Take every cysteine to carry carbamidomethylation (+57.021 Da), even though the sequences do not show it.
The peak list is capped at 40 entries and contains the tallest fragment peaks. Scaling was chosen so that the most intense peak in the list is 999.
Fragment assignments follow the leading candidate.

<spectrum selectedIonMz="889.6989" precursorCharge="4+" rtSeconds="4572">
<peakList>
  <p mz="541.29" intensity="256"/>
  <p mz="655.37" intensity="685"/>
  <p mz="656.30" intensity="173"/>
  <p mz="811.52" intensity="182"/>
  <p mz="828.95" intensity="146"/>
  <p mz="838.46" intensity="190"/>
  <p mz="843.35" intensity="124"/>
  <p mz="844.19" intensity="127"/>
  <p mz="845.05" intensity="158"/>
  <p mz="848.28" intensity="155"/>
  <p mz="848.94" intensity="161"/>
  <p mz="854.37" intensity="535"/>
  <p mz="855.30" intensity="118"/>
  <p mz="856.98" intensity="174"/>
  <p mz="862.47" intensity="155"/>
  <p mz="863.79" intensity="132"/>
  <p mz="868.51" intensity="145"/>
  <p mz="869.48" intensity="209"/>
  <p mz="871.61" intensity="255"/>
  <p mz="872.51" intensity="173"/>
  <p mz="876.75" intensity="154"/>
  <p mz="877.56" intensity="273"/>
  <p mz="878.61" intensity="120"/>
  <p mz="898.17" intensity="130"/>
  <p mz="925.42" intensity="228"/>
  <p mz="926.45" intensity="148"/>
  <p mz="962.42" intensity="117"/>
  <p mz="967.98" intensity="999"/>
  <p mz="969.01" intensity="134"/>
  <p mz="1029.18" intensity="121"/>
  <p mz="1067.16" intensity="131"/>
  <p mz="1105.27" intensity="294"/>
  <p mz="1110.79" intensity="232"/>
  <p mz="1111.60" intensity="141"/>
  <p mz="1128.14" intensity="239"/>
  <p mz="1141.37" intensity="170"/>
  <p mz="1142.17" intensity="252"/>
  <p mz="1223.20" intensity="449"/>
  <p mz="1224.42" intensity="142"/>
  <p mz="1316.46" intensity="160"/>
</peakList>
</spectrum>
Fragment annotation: 541.29 y(5), 655.37 y(6), 656.30 y(6)+i, 868.51 y(8), 869.48 b(16)-18^2, 871.61 y(23)^3, 925.42 y(9), 1110.79 y(30)^3, 1141.37 b(21)^2, 1223.20 b(22)^2, 1316.46 b(23)^2
Interpretation: ILLTSTSEVYGDPLEHPQTEAYWGNVNPIGVR
Match confidence: 90%
Competing matches: nothing close
Modifications: none
Chemical formula: C160H243N41O51
Error: -0.5 ppm
Intensity explained: 33%
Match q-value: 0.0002
Neutral mass: 3554.766 Da
Order not fixed by the main ion series: L3-V9, Y10-A21, N25-V26, P28-R32

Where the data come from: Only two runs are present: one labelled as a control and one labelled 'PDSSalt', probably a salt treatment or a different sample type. Protein digestion was performed with trypsin. Method used for fragmentation: CID. The fragment scans are low resolution (about ±0.5 m/z).